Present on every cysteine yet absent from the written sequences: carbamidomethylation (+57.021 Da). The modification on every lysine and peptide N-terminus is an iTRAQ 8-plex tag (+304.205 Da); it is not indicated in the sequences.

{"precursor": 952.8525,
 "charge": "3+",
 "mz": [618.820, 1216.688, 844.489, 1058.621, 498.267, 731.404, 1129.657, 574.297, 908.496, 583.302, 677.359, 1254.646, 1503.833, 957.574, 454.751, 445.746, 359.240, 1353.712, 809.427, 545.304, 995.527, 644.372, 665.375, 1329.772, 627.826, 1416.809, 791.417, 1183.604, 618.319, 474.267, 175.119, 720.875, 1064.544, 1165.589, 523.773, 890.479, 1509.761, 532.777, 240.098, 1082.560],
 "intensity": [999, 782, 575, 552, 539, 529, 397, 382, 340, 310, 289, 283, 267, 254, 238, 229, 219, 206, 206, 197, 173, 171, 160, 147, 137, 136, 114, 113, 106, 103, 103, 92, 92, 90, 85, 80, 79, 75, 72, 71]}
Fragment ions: y1 = 175.12, y3 = 359.24, y4 = 474.27, y5 = 545.30, y6 = 644.37, b4 = 665.38, y7 = 731.40, b6-18 = 791.42, b6 = 809.43, y8 = 844.49, b7-18 = 890.48, b7 = 908.50, y9 = 957.57, b8 = 995.53, y10 = 1058.62, b9-18 = 1064.54, b9 = 1082.56, y11 = 1129.66, b10-18 = 1165.59, b10 = 1183.60, y12 = 1216.69, b11 = 1254.65, y13 = 1329.77, b12 = 1353.71, y14 = 1416.81, y15 = 1503.83, b14-18 = 1509.76
Best hit: SSSVGSVSSTAVSSLSATLISVADLAR 0.99
Chemical formula: C113[13C]7H210N33[15N]O45
Backbone bonds with an ion: 21 of 26
Neutral mass: 2855.536 Da
Order taken from the database: S1-V4, G5-S6, L25-A26

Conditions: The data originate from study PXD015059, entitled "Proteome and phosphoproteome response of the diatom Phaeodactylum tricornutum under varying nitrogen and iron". The material is from Phaeodactylum tricornutum. Sample details: material: cells; fraction: fraction 2. Tandem mass spectra were obtained on LTQ Orbitrap Velos.